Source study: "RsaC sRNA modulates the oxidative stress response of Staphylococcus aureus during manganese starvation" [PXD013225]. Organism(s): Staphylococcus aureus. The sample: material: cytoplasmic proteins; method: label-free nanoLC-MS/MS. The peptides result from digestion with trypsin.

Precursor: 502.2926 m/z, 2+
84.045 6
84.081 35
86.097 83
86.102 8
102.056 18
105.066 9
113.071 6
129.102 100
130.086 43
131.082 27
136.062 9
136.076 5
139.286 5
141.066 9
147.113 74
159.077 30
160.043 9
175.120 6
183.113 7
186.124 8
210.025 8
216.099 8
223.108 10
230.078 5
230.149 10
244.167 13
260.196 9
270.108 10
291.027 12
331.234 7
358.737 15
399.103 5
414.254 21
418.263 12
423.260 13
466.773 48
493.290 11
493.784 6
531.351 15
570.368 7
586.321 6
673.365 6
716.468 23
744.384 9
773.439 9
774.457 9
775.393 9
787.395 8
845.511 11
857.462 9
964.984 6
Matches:
  ASEGKISAIK 99%
Modified residues: none | Chemical formula: C43H78N12O15 | Precursor mass error: -0.3 ppm | Share of listed intensity explained: 78% | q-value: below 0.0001 | Protein match: CTP synthase (pyrG, P65923) | Protein's organism: Staphylococcus aureus
Marked peaks: [(84.05, "imm(E-H2O)"), (84.08, "imm(K-NH3)"), (86.10, "imm(L/I)"), (102.06, "imm(E)"), (129.10, "y1-H2O"), (130.09, "y1-NH3"), (131.08, "a2"), (141.07, "b2-H2O"), (147.11, "y1"), (159.08, "b2"), (186.12, "GK internal"), (260.20, "y2"), (270.11, "b3-H2O"), (331.23, "y3"), (358.74, "y7 2+"), (414.25, "y8-H2O 2+"), (418.26, "y4"), (423.26, "y8 2+"), (466.77, "y9 2+"), (493.29, "parent-H2O 2+"), (493.78, "parent-NH3 2+"), (531.35, "y5"), (586.32, "b6"), (716.47, "y7"), (744.38, "b8"), (845.51, "y8"), (857.46, "b9")]